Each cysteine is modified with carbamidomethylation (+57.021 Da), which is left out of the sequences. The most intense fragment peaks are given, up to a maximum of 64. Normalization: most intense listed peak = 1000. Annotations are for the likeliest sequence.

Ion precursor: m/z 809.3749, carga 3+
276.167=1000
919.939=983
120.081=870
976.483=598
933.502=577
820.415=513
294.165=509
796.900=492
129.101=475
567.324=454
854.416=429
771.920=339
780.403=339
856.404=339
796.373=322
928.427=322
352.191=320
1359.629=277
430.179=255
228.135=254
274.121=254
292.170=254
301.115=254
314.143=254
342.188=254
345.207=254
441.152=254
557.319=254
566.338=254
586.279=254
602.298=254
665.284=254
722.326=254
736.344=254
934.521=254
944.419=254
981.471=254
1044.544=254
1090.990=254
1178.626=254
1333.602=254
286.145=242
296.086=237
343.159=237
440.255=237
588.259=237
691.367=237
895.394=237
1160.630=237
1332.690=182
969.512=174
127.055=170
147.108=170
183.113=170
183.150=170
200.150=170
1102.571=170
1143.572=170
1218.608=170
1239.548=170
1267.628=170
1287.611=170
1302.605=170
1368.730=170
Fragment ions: 780.403 is y7, 796.900 is y14^2, 854.416 is y15^2, 919.939 is y16^2, 976.483 is y17^2, 1090.990 is y19^2, 588.259 is b6, 129.101 is y1-18, 1218.608 is y11-17, 665.284 is b12-18^2, 120.081 is immonium F
Rank 1: GSTDNLMDDIERAIDDGVNTFK 90%
Modified residues: none
Theoretical neutral mass: 2425.1067 Da
Precursor mass error: -1.6 ppm
Explained intensity: 26%
Bonds covered: 6 of 21
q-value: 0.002
Protein match: T-complex protein 1 subunit theta (LOC109097668, A0A8C1GJR6)
Neutral mass: 2425.103 Da
Order not fixed by the main ion series: G1-T3, D4-N5, D9-D15, D16-K22

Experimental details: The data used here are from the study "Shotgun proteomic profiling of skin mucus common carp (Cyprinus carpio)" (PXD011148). Species: Cyprinus carpio. The proteins underwent trypsin digestion. The instrument in this experiment was TripleTOF 5600.